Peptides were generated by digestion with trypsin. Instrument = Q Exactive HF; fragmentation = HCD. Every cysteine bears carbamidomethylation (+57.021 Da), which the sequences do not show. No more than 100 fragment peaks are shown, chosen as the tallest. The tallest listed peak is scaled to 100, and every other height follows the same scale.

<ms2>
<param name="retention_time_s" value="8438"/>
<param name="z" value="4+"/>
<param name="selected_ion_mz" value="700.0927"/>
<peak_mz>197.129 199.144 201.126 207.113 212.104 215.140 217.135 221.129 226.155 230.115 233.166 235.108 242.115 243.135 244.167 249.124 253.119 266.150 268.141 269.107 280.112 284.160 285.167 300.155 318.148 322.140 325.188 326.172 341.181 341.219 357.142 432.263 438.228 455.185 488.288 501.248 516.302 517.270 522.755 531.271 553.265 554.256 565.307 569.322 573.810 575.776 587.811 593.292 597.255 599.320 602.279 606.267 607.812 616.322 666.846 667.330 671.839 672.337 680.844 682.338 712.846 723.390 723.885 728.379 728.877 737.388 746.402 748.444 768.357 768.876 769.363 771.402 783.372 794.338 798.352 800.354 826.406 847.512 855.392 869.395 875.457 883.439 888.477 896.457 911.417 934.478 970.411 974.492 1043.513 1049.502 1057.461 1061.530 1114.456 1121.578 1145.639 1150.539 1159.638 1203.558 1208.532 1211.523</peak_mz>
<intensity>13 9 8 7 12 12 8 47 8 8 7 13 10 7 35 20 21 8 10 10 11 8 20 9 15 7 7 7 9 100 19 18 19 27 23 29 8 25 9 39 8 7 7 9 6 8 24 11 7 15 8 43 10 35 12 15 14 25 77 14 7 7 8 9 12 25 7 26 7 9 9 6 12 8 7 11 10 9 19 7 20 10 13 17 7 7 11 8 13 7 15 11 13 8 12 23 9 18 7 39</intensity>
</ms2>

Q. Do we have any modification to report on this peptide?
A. None.

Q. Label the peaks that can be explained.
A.
553.27  y4
768.36  y6 +TN
855.39  y7 +S
970.41  y8 +D
1057.46  y9 +S
1114.46  y10 +G
1211.52  y11 +P
606.27  y11(2+)
285.17  b2 +QR
746.40  b7
875.46  b8 +E
438.23  b8(2+)
1061.53  b9 +W
531.27  b9(2+)
587.81  b10(2+) +I
616.32  b11(2+) +G
680.84  b12(2+) +E
737.39  b13(2+) +I
597.26  y11-H2O(2+)
268.14  b2-NH3
1043.51  b9-H2O
522.76  b9-NH3(2+)
607.81  b11-NH3(2+)
671.84  b12-H2O(2+)
672.34  b12-NH3(2+)
728.38  b13-H2O(2+)
728.88  b13-NH3(2+)
242.12  int. PGS
300.16  int. GLE
357.14  int. PGSD

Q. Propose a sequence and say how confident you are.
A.
1. QRPGHGLEWIGEILPGSDSTNYNEK, 99%